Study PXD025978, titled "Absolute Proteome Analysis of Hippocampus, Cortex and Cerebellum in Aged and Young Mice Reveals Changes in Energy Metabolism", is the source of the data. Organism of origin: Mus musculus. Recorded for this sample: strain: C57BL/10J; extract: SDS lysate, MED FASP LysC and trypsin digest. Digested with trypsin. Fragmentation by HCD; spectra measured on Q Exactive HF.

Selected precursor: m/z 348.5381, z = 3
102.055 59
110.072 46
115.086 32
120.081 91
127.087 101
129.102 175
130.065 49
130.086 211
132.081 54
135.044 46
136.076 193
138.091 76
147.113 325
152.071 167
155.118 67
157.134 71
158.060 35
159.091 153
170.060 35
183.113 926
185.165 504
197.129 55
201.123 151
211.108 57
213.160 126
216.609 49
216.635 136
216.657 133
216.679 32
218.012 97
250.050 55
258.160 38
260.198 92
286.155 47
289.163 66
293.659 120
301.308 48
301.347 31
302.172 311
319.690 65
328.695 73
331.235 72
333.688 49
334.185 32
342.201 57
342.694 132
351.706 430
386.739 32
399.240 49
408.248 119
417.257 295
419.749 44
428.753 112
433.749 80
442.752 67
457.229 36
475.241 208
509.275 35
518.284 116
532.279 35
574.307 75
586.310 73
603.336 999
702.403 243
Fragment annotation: y1 147.113; y3 417.257; y4 603.336; y4^2 302.172; y5 702.403; y5^2 351.706; y6^2 408.248; b3 342.201; y1-H2O 129.102; y1-NH3 130.086; y4-NH3 586.310; y4-NH3^2 293.659; b2-H2O 211.108; a1 102.055; a2 201.123; int VI-CO 185.165; int VI 213.160; int VW-CO 258.160; int VW 286.155; int IVW 399.240; int WNR 457.229; imm(W) 159.091
Top candidate: EVIVWNRK
Estimated probability: 99%
Other contenders: n/a
PTMs: none; Error: +0.1 ppm; Explained intensity: 53%; Backbone bonds with an ion: 5 of 7; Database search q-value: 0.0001; Source protein: Golgi-resident adenosine 3',5'-bisphosphate 3'-phosphatase (Bpnt2, Q80V26); Organism: Mus musculus; Precursor neutral mass: 1042.592 Da; Order not shown by the fragments: E1-V2, N6-R7